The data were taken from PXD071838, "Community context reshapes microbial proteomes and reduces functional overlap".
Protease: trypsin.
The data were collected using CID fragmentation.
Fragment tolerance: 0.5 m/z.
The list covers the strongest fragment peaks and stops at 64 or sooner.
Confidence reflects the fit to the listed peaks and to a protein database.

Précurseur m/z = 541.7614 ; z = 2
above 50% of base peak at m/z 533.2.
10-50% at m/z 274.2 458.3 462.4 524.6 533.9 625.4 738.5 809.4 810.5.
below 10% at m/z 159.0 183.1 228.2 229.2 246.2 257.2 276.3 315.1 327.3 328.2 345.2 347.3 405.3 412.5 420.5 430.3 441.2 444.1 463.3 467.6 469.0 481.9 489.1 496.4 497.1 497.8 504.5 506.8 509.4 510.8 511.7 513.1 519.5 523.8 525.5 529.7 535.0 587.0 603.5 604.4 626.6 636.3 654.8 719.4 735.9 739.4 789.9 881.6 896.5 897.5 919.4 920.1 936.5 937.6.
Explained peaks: prec-H2O++ (533.2); y7+ (809.4); y5+ (625.4); y7+ 13C (810.5); y6+ (738.5); y4+ (462.4); b4+ (458.3); b2+ (274.2); b2-NH3+ (257.2); b3-H2O+ (327.3); y5+ 13C (626.6); y8+ (896.5); y6+ 13C (739.4); y3+ (347.3); a2+ (246.2); b8+ (936.5); a4+ (430.3); b3+ (345.2); y8+ 13C (897.5); y4+ 13C (463.3); b8+ 13C (937.6); y2+ (276.3)
Likeliest peptide: WSALYDAEK, 99%
Elemental formula: C50H71N11O16 | Theoretical neutral mass: 1081.5080 Da | Precursor mass error: +0.2 ppm | Bonds covered: 8 of 8 | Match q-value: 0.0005 | Neutral mass: 1081.508 Da | Order not shown by the fragments: none